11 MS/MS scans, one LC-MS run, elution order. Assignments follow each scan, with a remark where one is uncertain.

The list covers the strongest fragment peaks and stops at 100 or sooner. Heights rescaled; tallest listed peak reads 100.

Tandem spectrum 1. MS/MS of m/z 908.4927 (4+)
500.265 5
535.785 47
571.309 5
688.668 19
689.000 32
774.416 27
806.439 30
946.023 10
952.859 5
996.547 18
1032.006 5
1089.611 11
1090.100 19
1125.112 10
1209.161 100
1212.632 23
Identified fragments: 946.023 [y19^2+]; 996.547 [y20^2+]; 1089.611 [y22^2+]; 1125.112 [y23^2+]; 1209.161 [y25^2+]; 806.439 [y25^3+]; 774.416 [b8]; 500.265 [b10^2+]; 535.785 [b11^2+]; 571.309 [b12^2+]; 1212.632 [b13]
Candidate sequences: {"IFGKGEAAPQAAAPAASVTPEARPAAKPAAPHANPAPK with an M+2 precursor": "possible"}
Observed mass: 3629.942 Da (M+2 peak)

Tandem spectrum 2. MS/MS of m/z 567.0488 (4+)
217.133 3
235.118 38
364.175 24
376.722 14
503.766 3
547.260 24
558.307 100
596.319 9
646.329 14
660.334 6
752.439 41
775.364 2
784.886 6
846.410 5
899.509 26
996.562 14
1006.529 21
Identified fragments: 1006.529 [y8]; 503.766 [y8^2+]; 596.319 [y10^2+]; 547.260 [b4]; 646.329 [b5]; 775.364 [b6]; 846.410 [b7]
Candidate sequences: {"REFNVEANIGKPQVSYREK with an M+1 precursor": "probable"}
Monoisotopic mass: 2263.1709 Da | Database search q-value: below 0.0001 | Observed mass: 2264.166 Da (M+1 peak)

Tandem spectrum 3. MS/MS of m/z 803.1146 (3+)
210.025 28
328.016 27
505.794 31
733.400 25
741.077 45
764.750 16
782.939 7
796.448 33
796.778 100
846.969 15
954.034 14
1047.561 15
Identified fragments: 505.794 [y8^2+]; 733.400 [y13^2+]; 782.939 [y14^2+]; 846.969 [y15^2+]; 954.034 [y17^2+]; 764.750 [y22^3+]; 796.448 [prec-18^3+]; 796.778 [prec-17^3+]
Candidate sequences: {"LAGAGETIKVPSVGDRPPRELSR with an M+2 precursor": "possible"}
Observed mass: 2406.322 Da (M+2 peak)

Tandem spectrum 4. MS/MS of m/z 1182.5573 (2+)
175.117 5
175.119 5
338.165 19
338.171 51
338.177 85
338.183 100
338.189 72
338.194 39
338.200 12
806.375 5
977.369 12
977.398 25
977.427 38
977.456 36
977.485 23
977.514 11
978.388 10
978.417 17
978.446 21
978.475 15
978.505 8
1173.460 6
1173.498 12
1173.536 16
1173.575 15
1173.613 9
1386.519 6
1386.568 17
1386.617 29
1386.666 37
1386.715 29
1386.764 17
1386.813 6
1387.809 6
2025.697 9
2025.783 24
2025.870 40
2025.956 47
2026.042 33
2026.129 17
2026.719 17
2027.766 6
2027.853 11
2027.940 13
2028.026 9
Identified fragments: 175.119 [y1]; 338.183 [y2]; 806.375 [y7]; 977.456 [y9]; 1386.666 [b11]; 2025.956 [b18]; 1173.536 [prec-17^2+]
Candidate sequences: {"YLVLENGYRYDGNPGQADYR with an M+1 precursor": "possible"}
Observed mass: 2363.100 Da (M+1 peak)

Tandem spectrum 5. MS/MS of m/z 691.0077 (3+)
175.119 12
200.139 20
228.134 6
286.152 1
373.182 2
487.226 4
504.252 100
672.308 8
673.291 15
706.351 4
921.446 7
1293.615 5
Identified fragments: 706.351 [y6]; 1293.615 [y11]; 921.446 [y16^2+]; 228.134 [b2]; 200.139 [a2]
Candidate sequences: {"NLGFEKSPEDFVDMQGKK with an M+2 precursor": "possible"}
Observed mass: 2070.001 Da (M+2 peak)

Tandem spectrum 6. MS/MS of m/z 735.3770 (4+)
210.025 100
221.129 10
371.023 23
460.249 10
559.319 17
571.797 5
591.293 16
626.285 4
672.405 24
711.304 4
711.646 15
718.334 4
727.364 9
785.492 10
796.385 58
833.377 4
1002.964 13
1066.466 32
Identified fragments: 460.249 [y4]; 559.319 [y5]; 672.405 [y6]; 785.492 [y7]; 626.285 [b6]; 796.385 [b14^2+]; 1002.964 [b18^2+]
Candidate sequences: {"RPAEGDHPREFALDPSDNFLLVANQK with an M+2 precursor": "probable"}
Monoisotopic mass: 2935.4577 Da | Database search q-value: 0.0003 | Observed mass: 2937.479 Da (M+2 peak)

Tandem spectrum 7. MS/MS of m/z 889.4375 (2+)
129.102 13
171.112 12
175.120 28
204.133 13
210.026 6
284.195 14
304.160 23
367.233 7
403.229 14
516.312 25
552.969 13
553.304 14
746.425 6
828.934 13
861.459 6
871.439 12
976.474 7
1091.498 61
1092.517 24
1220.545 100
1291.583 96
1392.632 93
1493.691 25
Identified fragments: 175.120 [y1]; 304.160 [y2]; 403.229 [y3]; 516.312 [y4]; 746.425 [y6]; 861.459 [y7]; 976.474 [y8]; 1091.498 [y9]; 1220.545 [y10]; 1291.583 [y11]; 1392.632 [y12]; 1493.691 [y13]; 171.112 [b2]; 284.195 [b3]; 367.233 [b4-18]
Candidate sequences: {"LGLTTAEDDDMVLVER with an M+1 precursor": "confident"}
Monoisotopic mass: 1775.8611 Da | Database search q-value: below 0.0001 | Observed mass: 1776.860 Da (M+1 peak)

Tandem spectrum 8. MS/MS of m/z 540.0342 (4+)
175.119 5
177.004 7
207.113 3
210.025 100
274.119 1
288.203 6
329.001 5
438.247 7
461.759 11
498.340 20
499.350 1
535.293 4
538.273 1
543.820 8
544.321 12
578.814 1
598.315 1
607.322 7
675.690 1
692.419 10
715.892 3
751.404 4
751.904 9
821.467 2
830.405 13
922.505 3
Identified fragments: 175.119 [y1]; 288.203 [y2]; 498.340 [y4]; 692.419 [y6]; 821.467 [y7]; 922.505 [y8]; 461.759 [y8^2+]; 535.293 [y9^2+]; 578.814 [y10^2+]; 607.322 [y11^2+]; 830.405 [b7]; 598.315 [y11-18^2+]
Candidate sequences: {"VKIC(cam)VDDLGSFTEGHPLLR with an M+1 precursor": "confident"}
Monoisotopic mass: 2155.1096 Da | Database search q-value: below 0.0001 | Observed mass: 2156.108 Da (M+1 peak)

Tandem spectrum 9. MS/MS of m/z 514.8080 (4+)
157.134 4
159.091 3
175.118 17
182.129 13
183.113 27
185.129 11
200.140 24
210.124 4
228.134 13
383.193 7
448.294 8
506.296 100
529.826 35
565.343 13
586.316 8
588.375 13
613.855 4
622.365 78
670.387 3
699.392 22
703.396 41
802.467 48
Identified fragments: 175.118 [y1]; 448.294 [y8^2+]; 529.826 [y9^2+]; 565.343 [y10^2+]; 622.365 [y11^2+]; 586.316 [b5]; 613.855 [y11-17^2+]; 670.387 [y12-17^2+]
Candidate sequences: {"KNIETLLNAYGRLPLALR with an M+1 precursor": "probable"}
Monoisotopic mass: 2054.2000 Da | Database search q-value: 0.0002 | Observed mass: 2055.203 Da (M+1 peak)

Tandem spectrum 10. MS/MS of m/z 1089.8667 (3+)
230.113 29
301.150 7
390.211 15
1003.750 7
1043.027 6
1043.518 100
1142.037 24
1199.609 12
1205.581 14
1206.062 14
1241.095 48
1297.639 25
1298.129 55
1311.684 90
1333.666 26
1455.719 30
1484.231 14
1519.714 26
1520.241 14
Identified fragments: 1205.581 [y22^2+]; 1241.095 [y23^2+]; 1297.639 [y24^2+]; 230.113 [b2]; 301.150 [b3]; 1298.129 [y24^2+ isotope]
Candidate sequences: {"TQAGPFALAQTVTLEELEQAHAEGGNEALDR with an M+1 precursor": "unlikely", "TQAGPFALAQTVTLEELEQAHAEGGN(deam)EALDR": "unlikely", "TQAGPFALAQTVTLEELEQ(deam)AHAEGGNEALDR": "unlikely"}
Observed mass: 3266.578 Da (M+1 peak)

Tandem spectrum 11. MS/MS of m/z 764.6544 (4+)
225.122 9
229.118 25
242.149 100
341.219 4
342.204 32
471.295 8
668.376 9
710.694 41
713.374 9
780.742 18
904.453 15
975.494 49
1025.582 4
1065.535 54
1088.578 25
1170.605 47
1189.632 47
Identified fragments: 668.376 [y5]; 1065.535 [y18^2+]; 710.694 [y18^3+]; 1170.605 [y20^2+]; 780.742 [y20^3+]; 242.149 [b2]; 341.219 [b3]; 225.122 [b2-17]; 229.118 [internal VE]; 342.204 [internal VEL]
Candidate sequences: {"LQVELMPLPELAHSDVQAWIDHLDRK with an M+2 precursor": "possible"}
Observed mass: 3054.588 Da (M+2 peak)

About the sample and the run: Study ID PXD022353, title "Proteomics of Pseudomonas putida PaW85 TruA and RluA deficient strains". The sample was taken from Pseudomonas putida KT2440. Sample details: strain: PaW85 (KT2440 isogenic); material: whole cells; genotype: truA deletion; medium: M9 glucose + casamino acids; time: mid-log phase. Enzyme used for proteolysis: trypsin. The mass spectrometer used for acquisition was LTQ Orbitrap XL.